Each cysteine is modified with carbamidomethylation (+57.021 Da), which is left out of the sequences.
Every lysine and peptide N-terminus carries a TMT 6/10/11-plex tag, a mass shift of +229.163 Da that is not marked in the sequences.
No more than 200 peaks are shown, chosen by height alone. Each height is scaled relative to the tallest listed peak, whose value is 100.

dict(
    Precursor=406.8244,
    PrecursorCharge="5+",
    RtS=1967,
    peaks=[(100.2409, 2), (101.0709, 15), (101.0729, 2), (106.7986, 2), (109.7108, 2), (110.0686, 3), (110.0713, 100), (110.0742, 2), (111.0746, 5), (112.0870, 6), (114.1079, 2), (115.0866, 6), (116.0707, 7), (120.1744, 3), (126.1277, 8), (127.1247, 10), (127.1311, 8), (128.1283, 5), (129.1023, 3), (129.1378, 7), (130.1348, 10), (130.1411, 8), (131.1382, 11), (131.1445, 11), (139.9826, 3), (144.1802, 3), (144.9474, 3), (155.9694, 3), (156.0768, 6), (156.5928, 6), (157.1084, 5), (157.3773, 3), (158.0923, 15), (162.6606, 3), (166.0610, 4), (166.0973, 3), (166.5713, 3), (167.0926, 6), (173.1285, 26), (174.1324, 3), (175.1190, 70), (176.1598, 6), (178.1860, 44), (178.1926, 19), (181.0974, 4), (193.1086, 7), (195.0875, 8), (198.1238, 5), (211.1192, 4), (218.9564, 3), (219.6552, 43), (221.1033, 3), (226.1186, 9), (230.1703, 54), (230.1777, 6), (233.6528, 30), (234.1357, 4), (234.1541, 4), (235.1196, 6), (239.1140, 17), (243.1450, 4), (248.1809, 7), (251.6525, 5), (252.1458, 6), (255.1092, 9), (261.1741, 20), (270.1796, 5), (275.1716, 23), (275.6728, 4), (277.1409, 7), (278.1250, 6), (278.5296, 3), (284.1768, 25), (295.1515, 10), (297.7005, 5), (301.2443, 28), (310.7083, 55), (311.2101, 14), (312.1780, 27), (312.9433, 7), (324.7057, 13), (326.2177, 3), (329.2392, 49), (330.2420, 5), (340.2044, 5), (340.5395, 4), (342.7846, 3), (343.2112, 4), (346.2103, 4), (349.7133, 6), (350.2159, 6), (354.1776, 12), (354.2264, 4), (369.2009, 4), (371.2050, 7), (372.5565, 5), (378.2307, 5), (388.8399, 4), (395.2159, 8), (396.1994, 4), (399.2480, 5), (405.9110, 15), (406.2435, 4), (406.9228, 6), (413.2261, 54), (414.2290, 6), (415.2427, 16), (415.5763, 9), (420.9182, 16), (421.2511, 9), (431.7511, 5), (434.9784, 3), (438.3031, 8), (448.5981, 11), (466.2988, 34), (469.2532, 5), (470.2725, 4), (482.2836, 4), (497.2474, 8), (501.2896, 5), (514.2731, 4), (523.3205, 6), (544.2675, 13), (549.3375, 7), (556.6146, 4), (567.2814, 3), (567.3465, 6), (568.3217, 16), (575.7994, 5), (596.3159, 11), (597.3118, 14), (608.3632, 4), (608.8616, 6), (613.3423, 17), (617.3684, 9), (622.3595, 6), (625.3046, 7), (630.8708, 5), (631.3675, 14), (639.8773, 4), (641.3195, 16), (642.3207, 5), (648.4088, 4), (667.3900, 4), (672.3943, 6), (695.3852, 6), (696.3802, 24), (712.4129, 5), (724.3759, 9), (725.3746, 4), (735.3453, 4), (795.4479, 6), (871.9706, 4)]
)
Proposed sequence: VHTVVDRPQQPMTHR, probability 99%
Protein's organism: Homo sapiens; Observed mass: 2029.086 Da
Explained peaks: {"175.1190": "y1", "312.1780": "y2", "156.5928": "y2^2", "413.2261": "y3", "544.2675": "y4", "641.3195": "y5", "575.7994": "y9^2", "329.2392": "b1", "466.2988": "b2", "233.6528": "b2^2", "567.3465": "b3", "284.1768": "b3^2", "346.2103": "b7^3", "631.3675": "b9^2", "157.1084": "y1-H2O", "158.0923": "y1-NH3", "295.1515": "y2-NH3", "395.2159": "y3-H2O", "396.1994": "y3-NH3", "567.2814": "y9-NH3^2", "549.3375": "b3-H2O", "275.1716": "b3-H2O^2", "648.4088": "b4-H2O", "324.7057": "b4-H2O^2", "431.7511": "b6-H2O^2", "622.3595": "b9-H2O^2", "301.2443": "a1", "438.3031": "a2", "198.1238": "internal-PQ-CO", "211.1192": "internal-HT-CO", "221.1033": "internal-HT-H2O", "226.1186": "internal-PQ", "239.1140": "internal-HT", "354.1776": "internal-PQQ", "371.2050": "internal-VDR", "470.2725": "internal-VVDR", "497.2474": "internal-DRPQ", "101.0709": "Imm-Q", "110.0713": "Imm-H", "112.0870": "Imm-R-NH3", "230.1703": "whole tag", "126.1277": "reporter", "127.1247": "reporter", "127.1311": "reporter", "128.1283": "reporter", "129.1378": "reporter", "130.1348": "reporter", "130.1411": "reporter", "131.1382": "reporter", "131.1445": "reporter", "111.0746": "Imm-H M+1", "234.1541": "b2^2 M+1", "275.6728": "b3-H2O^2 M+1", "330.2420": "b1 M+1", "414.2290": "y3 M+1", "642.3207": "y5 M+1"}

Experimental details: Material from Homo sapiens was analysed. Digestion of the proteins employed trypsin. MS/MS on Q Exactive, fragmentation by HCD.